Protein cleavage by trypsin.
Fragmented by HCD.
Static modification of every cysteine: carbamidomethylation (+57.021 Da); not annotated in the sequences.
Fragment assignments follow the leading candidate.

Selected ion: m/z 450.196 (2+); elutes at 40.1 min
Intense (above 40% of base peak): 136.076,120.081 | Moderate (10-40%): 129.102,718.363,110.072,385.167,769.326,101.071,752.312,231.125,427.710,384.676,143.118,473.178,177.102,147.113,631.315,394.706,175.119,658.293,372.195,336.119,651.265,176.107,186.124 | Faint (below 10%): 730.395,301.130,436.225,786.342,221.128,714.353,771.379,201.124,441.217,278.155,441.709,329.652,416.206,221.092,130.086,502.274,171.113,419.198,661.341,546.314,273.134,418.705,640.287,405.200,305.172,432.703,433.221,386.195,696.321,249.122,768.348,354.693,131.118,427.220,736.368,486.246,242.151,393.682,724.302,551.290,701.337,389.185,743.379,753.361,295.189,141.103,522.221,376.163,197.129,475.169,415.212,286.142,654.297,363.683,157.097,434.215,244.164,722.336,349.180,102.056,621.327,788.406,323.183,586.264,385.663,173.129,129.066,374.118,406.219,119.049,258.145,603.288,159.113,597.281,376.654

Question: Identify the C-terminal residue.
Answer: Lysine (K)

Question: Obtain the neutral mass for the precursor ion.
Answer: The expression (m/z − 1.00728) × 2 evaluates to 898.377 Da.

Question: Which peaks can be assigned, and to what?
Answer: imm(E) at 102.056 | imm(F) at 120.081 | y1-18 at 129.102 | y1-17 at 130.086 | y1 at 147.113 | a2 at 221.128 | b2 at 249.122 | y2 at 278.155 | y6^2+ at 376.654 | y3-18 at 389.185 | y4 at 522.221 | y5 at 651.265 | y6 at 752.312

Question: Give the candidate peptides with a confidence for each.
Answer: FTEDEMK [highly likely, 95%]

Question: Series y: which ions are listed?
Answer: y1, y2, y4, y5 and y6.